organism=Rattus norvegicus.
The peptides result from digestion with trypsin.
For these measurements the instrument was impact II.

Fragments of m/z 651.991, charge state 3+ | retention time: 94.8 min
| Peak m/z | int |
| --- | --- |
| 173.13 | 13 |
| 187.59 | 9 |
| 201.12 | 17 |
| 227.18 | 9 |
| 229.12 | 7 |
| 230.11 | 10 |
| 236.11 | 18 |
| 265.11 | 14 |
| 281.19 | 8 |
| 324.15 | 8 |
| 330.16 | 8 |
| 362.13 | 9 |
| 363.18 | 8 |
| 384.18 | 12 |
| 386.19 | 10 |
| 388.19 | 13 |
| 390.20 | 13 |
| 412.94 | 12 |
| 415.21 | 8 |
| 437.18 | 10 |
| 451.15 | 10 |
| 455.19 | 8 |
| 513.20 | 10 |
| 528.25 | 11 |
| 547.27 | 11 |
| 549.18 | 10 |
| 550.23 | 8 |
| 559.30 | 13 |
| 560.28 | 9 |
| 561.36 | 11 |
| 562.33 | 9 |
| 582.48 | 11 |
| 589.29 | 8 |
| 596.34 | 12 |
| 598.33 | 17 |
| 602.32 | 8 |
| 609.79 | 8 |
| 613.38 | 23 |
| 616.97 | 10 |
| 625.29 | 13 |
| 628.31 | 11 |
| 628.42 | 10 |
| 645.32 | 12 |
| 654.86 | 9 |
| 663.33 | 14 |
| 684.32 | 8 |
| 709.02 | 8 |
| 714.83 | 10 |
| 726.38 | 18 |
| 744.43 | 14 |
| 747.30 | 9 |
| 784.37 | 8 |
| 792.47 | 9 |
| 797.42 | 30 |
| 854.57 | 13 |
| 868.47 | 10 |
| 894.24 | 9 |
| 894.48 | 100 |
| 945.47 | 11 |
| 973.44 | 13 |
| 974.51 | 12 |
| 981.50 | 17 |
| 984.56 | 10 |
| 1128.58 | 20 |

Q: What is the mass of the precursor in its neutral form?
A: 1952.951 Da, calculated as (m/z − 1.00728) × 3.

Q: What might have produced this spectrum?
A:
* TVEYLGYFSPAQFLYR - 99%

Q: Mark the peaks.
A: 173.13 (a2); 201.12 (b2); 330.16 (b3); 455.19 (internal-GYFS); 598.33 (y4); 645.32 (b6-H2O); 663.33 (b6); 726.38 (y5); 797.42 (y6); 894.48 (y7); 945.47 (a8); 973.44 (b8); 981.50 (y8); 1128.58 (y9)

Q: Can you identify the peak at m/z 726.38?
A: m/z 726.38 is labelled y5, which refers to the last 5 residues (QFLYR), charge 1+.

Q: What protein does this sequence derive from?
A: Ester hydrolase C11orf54 homolog (Q5U2Q3), residues 287 to 302; the same sequence is also encoded elsewhere (other genes: 1).